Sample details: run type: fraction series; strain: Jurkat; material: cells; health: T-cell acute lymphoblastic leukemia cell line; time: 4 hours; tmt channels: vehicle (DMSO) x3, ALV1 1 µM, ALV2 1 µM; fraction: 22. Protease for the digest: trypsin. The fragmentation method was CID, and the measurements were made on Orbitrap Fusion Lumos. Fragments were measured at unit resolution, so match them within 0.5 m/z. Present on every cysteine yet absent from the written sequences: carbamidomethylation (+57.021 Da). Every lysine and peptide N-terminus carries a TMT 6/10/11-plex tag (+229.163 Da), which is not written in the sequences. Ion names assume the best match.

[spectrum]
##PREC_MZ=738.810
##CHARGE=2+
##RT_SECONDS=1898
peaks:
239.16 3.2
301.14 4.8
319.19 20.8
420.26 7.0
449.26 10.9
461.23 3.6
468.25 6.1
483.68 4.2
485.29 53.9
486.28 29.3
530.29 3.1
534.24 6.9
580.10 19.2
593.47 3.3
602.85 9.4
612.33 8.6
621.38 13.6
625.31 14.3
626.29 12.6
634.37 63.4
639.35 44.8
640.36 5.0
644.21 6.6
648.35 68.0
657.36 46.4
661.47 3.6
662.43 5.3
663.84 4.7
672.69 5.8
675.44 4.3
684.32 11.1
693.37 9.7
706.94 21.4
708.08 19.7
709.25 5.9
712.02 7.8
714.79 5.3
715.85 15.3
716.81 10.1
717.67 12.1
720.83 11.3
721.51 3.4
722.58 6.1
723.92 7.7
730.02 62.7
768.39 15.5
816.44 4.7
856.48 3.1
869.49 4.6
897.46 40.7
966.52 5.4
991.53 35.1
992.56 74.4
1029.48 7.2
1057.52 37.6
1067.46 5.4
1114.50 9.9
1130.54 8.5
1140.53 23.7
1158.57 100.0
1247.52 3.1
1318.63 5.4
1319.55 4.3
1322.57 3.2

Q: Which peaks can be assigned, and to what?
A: 301.14: y2-H2O+, 319.19: y2+, 420.26: y3+, 461.23: b3+, 593.47: a4+, 621.38: b4+, 648.35: b9++, 730.02: p-H2O++, 768.39: b5+, 856.48: y6+, 869.49: a6+, 897.46: b6+, 1029.48: a7+, 1057.52: b7+, 1130.54: a8+, 1140.53: b8-H2O+, 1158.57: b8+

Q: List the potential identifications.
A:
#1 GSSCFECTHY (prob. 0.99)

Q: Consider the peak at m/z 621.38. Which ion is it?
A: What appears at m/z 621.38 is b4+, namely the first 4 residues (GSSC), charge 1+.

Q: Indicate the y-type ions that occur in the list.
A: y2, y3 and y6.

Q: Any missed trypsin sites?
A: Missed cleavages: none.

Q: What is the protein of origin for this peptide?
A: Catechol O-methyltransferase (COMT, P21964), residues 235 to 244.